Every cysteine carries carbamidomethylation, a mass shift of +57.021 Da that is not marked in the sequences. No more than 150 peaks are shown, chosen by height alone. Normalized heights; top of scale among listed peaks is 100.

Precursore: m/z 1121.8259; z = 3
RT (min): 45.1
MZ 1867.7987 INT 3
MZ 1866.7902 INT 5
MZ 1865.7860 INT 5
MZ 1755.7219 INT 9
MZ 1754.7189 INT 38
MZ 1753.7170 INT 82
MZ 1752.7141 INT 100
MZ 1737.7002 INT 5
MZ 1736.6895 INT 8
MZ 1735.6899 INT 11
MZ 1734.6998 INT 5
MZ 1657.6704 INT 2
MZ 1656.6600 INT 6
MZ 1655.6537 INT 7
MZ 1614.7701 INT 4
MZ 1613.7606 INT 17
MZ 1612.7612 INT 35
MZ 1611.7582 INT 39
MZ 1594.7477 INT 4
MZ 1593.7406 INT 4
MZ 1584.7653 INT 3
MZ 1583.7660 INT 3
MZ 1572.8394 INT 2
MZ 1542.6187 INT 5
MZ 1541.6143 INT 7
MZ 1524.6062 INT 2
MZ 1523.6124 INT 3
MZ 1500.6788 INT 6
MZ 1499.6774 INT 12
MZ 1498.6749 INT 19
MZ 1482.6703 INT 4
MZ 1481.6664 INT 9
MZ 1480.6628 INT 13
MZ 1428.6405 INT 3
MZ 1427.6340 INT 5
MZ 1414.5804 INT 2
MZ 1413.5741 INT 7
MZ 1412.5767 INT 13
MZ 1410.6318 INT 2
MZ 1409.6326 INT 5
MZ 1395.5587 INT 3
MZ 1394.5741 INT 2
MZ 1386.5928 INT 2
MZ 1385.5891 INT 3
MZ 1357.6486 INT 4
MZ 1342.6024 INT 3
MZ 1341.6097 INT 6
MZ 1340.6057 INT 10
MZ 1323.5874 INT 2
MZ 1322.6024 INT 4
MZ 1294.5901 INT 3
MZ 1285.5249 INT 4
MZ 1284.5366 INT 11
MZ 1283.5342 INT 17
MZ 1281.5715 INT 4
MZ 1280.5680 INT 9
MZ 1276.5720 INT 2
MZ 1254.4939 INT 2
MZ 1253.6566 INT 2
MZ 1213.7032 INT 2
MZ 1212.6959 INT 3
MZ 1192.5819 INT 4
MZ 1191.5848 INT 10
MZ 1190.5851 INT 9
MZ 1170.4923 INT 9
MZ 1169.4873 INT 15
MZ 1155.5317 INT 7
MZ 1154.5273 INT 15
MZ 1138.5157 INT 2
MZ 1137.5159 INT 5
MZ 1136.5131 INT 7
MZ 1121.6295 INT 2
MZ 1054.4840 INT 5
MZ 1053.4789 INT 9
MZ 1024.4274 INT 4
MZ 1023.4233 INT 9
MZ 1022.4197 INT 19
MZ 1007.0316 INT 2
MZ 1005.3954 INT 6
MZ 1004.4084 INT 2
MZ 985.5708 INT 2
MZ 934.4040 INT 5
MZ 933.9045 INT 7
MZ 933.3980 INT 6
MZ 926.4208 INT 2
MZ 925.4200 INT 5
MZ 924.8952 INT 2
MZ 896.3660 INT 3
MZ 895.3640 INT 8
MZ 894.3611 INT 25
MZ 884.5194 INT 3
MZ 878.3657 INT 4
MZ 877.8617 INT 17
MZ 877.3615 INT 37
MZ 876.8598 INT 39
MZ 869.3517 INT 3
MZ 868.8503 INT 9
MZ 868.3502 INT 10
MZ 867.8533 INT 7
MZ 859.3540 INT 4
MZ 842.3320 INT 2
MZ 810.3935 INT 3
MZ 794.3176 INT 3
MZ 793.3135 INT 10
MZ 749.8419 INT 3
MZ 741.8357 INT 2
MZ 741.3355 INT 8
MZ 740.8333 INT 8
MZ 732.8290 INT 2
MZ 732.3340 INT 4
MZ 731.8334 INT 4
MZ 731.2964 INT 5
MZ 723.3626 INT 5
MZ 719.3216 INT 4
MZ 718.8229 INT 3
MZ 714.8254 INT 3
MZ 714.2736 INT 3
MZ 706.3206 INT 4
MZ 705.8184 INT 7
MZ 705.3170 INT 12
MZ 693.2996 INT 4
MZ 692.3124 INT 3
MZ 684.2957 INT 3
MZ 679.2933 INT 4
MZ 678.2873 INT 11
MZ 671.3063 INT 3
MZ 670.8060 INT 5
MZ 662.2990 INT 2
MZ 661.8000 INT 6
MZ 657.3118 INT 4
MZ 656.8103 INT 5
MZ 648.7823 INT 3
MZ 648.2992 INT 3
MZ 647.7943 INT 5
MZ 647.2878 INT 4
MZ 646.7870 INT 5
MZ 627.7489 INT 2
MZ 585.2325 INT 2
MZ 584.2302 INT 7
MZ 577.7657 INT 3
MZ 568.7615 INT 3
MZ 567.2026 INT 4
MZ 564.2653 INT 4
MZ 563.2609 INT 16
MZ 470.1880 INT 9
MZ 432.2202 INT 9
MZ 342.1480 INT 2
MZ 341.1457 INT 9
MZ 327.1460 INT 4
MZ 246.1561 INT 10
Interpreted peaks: 246.1561 (y2) | 341.1457 (int(PNE)) | 342.1480 (int(PNE) 13C) | 432.2202 (y4) | 470.1880 (int(PNEE)) | 563.2609 (y5) | 564.2653 (y5 13C) | 568.7615 (b10-H2O^2+) | 577.7657 (b10^2+) | 584.2302 (int(PNEEN)) | 585.2325 (int(PNEEN) 13C) | 661.8000 (b11-H2O^2+) | 662.2990 (b11-H2O^2+ 13C) | 670.8060 (b11^2+) | 671.3063 (b11^2+ 13C) | 678.2873 (y6) | 679.2933 (y6 13C) | 705.3170 (b12-H2O^2+) | 705.8184 (b12-H2O^2+ 13C) | 706.3206 (b12-H2O^2+ 13C2) | 723.3626 (b6) | 731.2964 (int(PNEENF)) | 740.8333 (b13-H2O^2+) | 741.3355 (b13-H2O^2+ 13C) | 741.8357 (b13-H2O^2+ 13C2) | 749.8419 (b13^2+) | 793.3135 (y7) | 794.3176 (y7 13C) | 810.3935 (b7) | 867.8533 (y15-H2O^2+) | 868.3502 (y15-NH3^2+) | 868.8503 (y15-NH3^2+ 13C) | 869.3517 (y15-NH3^2+ 13C2) | 876.8598 (y15^2+) | 877.3615 (y15^2+ 13C) | 877.8617 (y15^2+ 13C2) | 878.3657 (y15^2+ 13C3) | 894.3611 (y8) | 895.3640 (y8 13C) | 896.3660 (y8 13C2) | 924.8952 (y16-NH3^2+) | 925.4200 (b8) | 926.4208 (b8 13C) | 933.3980 (y16^2+) | 933.9045 (y16^2+ 13C) | 934.4040 (y16^2+ 13C2) | 1004.4084 (y9-H2O) | 1005.3954 (y9-NH3) | 1022.4197 (y9) | 1023.4233 (y9 13C) | 1024.4274 (y9 13C2) | 1053.4789 (b9) | 1054.4840 (b9 13C) | 1136.5131 (b10-H2O) | 1137.5159 (b10-H2O 13C) | 1138.5157 (b10-H2O 13C2) | 1154.5273 (b10) | 1155.5317 (b10 13C) | 1169.4873 (y10) | 1170.4923 (y10 13C) | 1283.5342 (y11) | 1284.5366 (y11 13C) | 1322.6024 (b11-H2O) | 1323.5874 (b11-NH3) | 1340.6057 (b11) | 1341.6097 (b11 13C) | 1342.6024 (b11 13C2) | 1394.5741 (y12-H2O) | 1395.5587 (y12-NH3) | 1409.6326 (b12-H2O) | 1410.6318 (b12-H2O 13C) | 1412.5767 (y12) | 1413.5741 (y12 13C) | 1414.5804 (y12 13C2) | 1427.6340 (b12) | 1428.6405 (b12 13C) | 1480.6628 (b13-H2O) | 1481.6664 (b13-H2O 13C) | 1482.6703 (b13-H2O 13C2) | 1498.6749 (b13) | 1499.6774 (b13 13C) | 1500.6788 (b13 13C2) | 1523.6124 (y13-H2O) | 1524.6062 (y13-H2O 13C) | 1541.6143 (y13) | 1542.6187 (y13 13C) | 1583.7660 (a14) | 1584.7653 (a14 13C) | 1593.7406 (b14-H2O) | 1594.7477 (b14-H2O 13C) | 1611.7582 (b14) | 1612.7612 (b14 13C) | 1613.7606 (b14 13C2) | 1614.7701 (b14 13C3) | 1655.6537 (y14) | 1656.6600 (y14 13C) | 1657.6704 (y14 13C2) | 1734.6998 (y15-H2O) | 1735.6899 (y15-NH3) | 1736.6895 (y15-NH3 13C) | 1737.7002 (y15-NH3 13C2) | 1752.7141 (y15) | 1753.7170 (y15 13C) | 1754.7189 (y15 13C2) | 1755.7219 (y15 13C3) | 1865.7860 (y16) | 1866.7902 (y16 13C) | 1867.7987 (y16 13C2)
Shortlist:
  LLACQHSDQTWSALPNEENFQTDDMGEAR (0.99)
Calculated monoisotopic mass: 3362.4568 Da; Error: -0.3 ppm; Bonds covered: 21 of 28; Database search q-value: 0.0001; Protein match: Slr1301 protein (slr1301, P72839); Protein's organism: Synechocystis sp.; Observed mass: 3362.456 Da

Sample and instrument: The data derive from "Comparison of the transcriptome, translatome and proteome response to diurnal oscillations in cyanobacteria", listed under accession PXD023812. This one is from Synechocystis sp. PCC 6803 substr. GT-I. Recorded for this sample: strain: PCC 6803 substrain GT-I; material: cells; medium: BG-11; setting: turbidostat photobioreactor, artificial day-night light regime, 7% CO2. Cleavage enzyme: trypsin. Note that the data were acquired on Q Exactive HF with HCD fragmentation.